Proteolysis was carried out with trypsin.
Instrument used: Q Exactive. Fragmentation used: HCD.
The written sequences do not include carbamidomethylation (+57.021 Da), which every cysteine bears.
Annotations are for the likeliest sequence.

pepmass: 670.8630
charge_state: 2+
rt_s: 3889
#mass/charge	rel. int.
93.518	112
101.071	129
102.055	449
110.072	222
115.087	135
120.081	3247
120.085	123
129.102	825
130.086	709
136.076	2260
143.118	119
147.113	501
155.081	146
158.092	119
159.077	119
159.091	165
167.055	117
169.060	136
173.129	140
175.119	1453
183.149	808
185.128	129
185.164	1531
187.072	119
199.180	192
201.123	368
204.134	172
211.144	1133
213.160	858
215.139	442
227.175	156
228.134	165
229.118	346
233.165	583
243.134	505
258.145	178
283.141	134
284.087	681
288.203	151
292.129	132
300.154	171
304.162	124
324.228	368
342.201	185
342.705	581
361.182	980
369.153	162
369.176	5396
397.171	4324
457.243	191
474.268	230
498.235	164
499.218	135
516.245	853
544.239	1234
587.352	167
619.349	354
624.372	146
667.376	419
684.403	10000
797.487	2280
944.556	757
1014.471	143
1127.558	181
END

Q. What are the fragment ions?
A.
ion	m/z
y1 +R	175.119
y2 +E	304.162
y3 +G	361.182
y4 +I	474.268
y5 +L	587.352
y6 +P	684.403
y6++	342.705
y7 +I	797.487
y8 +F	944.556
b2 +(pyro)-QG	169.060
b3 +D	284.087
b4 +L	397.171
b5 +F	544.239
y1-NH3	158.092
y4-NH3	457.243
y6-NH3	667.376
a4	369.176
a5	516.245
int. GE-CO	159.077
int. IP-CO	183.149
int. GE	187.072
int. LI-CO	199.180
int. DL-CO	201.123
int. IP	211.144
int. LI	227.175
int. DL	229.118
int. IGE	300.154
int. IPL	324.228
immonium Q	101.071
immonium E	102.055
immonium F	120.081

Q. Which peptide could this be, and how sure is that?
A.
- (pyro)-QGDLFIPLIGER - near certain

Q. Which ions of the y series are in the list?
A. y1, y2, y3, y4, y5, y6, y7 and y8.

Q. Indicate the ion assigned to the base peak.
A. m/z 684.403: y6, the last 6 residues (PLIGER), charge 1+.

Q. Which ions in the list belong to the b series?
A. b2, b3, b4 and b5.